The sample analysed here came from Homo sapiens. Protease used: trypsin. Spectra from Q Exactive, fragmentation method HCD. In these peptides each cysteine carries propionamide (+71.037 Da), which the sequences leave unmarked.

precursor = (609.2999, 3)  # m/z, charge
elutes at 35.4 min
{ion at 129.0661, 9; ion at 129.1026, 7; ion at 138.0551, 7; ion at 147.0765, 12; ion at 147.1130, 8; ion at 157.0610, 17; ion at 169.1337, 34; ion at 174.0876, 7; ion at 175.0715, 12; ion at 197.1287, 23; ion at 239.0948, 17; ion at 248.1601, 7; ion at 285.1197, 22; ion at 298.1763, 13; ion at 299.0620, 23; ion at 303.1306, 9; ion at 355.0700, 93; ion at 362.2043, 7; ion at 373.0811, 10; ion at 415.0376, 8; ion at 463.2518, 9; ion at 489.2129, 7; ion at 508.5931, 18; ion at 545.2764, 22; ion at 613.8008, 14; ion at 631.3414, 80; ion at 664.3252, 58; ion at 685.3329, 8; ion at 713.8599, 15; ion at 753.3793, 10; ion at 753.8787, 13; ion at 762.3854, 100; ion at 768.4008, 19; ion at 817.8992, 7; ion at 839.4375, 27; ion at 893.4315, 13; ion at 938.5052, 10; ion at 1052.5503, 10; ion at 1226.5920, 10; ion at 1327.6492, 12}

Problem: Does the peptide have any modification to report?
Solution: No, none.

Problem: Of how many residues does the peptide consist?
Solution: Its length is 17 residues.

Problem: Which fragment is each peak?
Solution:
147.11,y1
248.16,y2
362.20,y3
463.25,y4
631.34,y6
768.40,y7
839.44,y8
938.51,y9
1052.55,y10
1226.59,y11
613.80,y11²⁺
1327.65,y12
664.33,y12²⁺
713.86,y13²⁺
762.39,y14²⁺
508.59,y14³⁺
175.07,b2
303.13,b3
129.10,y1-H2O
753.38,y14-H2O²⁺
753.88,y14-NH3²⁺
817.90,y15-NH3²⁺
157.06,b2-H2O
285.12,b3-H2O
147.08,a2
169.13,PV-CO internal
197.13,PV internal
298.18,PVT internal
489.21,VTCN internal
685.33,PVTCNV internal

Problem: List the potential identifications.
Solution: {"SSQPVTCNVAHPATNTK": "99%"}